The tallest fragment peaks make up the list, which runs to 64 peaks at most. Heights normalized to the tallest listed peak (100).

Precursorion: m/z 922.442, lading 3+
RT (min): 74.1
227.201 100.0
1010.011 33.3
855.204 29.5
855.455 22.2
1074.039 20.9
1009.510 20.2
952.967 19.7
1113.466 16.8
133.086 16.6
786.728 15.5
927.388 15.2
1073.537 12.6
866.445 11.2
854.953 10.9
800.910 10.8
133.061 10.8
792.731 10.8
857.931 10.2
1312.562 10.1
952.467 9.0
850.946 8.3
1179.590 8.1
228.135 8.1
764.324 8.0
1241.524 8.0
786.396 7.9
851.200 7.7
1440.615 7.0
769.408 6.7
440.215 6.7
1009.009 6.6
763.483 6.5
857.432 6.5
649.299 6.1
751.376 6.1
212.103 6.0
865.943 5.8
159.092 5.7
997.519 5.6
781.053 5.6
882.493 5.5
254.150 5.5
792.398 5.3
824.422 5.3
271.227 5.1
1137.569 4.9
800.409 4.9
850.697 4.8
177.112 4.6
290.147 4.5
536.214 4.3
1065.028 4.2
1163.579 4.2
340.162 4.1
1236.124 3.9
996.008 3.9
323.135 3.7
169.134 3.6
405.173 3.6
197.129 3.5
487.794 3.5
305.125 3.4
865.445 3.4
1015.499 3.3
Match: VQLDLAEIDLSQGAAQWYDLMDDR
Probability: 99%
Modifications: none
Elemental formula: C120H185N31O42S
Monoisotopic mass: 2764.3014 Da
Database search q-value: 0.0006
Protein's organism: Mus musculus
Neutral mass: 2764.304 Da
Residues the ladder does not order: V1-Q2, L3-E7, L10-Q12, G13-A14, D23-R24
Assignments:
159.092  immonium W
228.135  b2
290.147  y2
405.173  y3
536.214  y4
649.299  y5
764.324  y6
769.408  b7
882.493  b8
927.388  y7
997.519  b9
1113.466  y8
1241.524  y9
1312.562  y10
1440.615  y12

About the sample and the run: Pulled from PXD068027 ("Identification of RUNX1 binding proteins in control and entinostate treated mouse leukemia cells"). Species sampled: Mus musculus. Recorded for this sample: strain: CM+ leukemia cells (Cbfb+/56M, Mx1-Cre+), mixed C57BL/6;129S background; material: leukemia cells, nuclear lysate; health: acute myeloid leukemia; treatment: vehicle (DMSO); time: 24 h; extract: anti-RUNX1 immunoprecipitation. For digestion, trypsin was used. MS/MS on Orbitrap Fusion Lumos, fragmentation by HCD.